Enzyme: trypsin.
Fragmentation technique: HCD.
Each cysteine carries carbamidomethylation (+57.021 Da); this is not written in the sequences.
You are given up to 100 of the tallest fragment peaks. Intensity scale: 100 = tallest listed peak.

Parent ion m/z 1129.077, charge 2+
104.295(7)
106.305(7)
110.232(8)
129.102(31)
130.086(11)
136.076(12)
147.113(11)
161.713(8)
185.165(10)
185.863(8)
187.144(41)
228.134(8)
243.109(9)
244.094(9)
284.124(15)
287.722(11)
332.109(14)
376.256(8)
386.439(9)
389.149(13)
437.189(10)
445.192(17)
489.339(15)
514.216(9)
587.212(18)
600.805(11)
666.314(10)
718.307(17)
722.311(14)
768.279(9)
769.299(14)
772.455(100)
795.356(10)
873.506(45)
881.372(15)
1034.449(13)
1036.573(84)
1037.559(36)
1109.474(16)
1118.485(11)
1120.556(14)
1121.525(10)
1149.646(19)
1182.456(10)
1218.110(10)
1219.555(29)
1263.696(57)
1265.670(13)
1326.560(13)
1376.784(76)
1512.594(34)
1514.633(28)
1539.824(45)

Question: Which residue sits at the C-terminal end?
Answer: K, that is, lysine.

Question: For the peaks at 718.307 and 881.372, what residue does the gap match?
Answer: Difference 163.065, in line with tyrosine (Y) (residue mass 163.063).

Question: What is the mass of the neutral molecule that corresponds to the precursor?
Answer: First m/z − 1.00728, then × 2: 2256.139 Da.

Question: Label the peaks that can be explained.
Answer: y(1) +K at 147.113 | y(3) +TK at 376.256 | y(4) +L at 489.339 | y(7) +PAD at 772.455 | y(8) +T at 873.506 | y(9) +Y at 1036.573 | y(10) +I at 1149.646 | y(11) +N at 1263.696 | y(12) +L at 1376.784 | y(13) +Y at 1539.824 | b(4) at 445.192 | b(6) +CL at 718.307 | b(7) +Y at 881.372 | y(1)-H2O at 129.102 | y(1)-NH3 at 130.086 | b(5)-H2O at 587.212 | p-NH3(2+) at 1120.556 | LN internal at 228.134 | PAD internal at 284.124 | SED internal at 332.109 | DCL internal at 389.149 | CLY internal at 437.189 | Imm-Y at 136.076

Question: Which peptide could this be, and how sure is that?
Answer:
1. LSEDCLYLNIYTPADLTKK, probability 99%